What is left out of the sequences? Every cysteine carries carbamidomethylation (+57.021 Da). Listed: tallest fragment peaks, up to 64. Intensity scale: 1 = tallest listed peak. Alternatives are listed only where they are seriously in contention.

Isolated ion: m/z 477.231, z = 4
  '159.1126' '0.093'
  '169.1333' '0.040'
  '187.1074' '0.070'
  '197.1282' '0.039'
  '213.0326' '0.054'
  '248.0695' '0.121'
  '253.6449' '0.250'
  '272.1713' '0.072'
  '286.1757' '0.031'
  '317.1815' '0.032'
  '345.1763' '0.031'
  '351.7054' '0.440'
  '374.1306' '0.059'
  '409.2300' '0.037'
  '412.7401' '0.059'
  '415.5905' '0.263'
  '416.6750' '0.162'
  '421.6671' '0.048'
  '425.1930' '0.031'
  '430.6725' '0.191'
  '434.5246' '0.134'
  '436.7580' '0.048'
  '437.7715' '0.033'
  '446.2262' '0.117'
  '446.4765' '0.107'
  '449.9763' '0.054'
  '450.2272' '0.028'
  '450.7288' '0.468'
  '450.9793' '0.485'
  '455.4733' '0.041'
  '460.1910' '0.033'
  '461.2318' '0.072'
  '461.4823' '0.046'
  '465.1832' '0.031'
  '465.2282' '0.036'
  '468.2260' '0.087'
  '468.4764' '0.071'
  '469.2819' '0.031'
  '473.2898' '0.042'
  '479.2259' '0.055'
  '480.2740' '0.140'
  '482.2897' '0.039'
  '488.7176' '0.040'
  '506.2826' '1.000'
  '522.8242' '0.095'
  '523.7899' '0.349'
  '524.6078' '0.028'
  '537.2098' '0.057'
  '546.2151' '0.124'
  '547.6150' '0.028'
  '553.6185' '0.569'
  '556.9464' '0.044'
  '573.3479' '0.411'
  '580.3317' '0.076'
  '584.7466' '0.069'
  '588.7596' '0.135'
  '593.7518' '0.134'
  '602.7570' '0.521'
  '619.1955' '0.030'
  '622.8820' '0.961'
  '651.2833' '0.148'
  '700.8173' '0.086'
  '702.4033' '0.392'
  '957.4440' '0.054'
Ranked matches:
- SCSM(+15.99)HQLSSGIPVPHPR	99%
Theoretical neutral mass: 1904.8985 Da | Protein: Stromal interaction molecule 2 (Stim2, P83093) | Residues: 678-694 | Residues whose order the peaks leave open: M4-H5, P16-R17
Ion assignments:
int PV-CO 169.1333
int PV 197.1282
b2 248.0695
y4^2+ 253.6449
y2 272.1713
int LSSG 345.1763
y6^2+ 351.7054
b6^2+ 374.1306
y3 409.2300
b7-H2O^2+ 421.6671
b7^2+ 430.6725
y8^2+ 436.7580
y16^4+ 455.4733
prec-CH4SO^4+ 461.2318
prec-CH4SO^4+ 13C 461.4823
b8-H2O^2+ 465.1832
y9^2+ 480.2740
y4 506.2826
y10^2+ 523.7899
y14^3+ 524.6078
b10-H2O^2+ 537.2098
b10^2+ 546.2151
y15^3+ 553.6185
y11^2+ 580.3317
b11-H2O^2+ 593.7518
b11^2+ 602.7570
b5 619.1955
b12^2+ 651.2833
b13^2+ 700.8173
y6 702.4033

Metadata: The sample was taken from Mus musculus. Recorded for this sample: material: hippocampal synaptosomes; treatment: DSSO cross-linking. Digestion: trypsin. Instrument = LTQ Orbitrap; fragmentation = CID.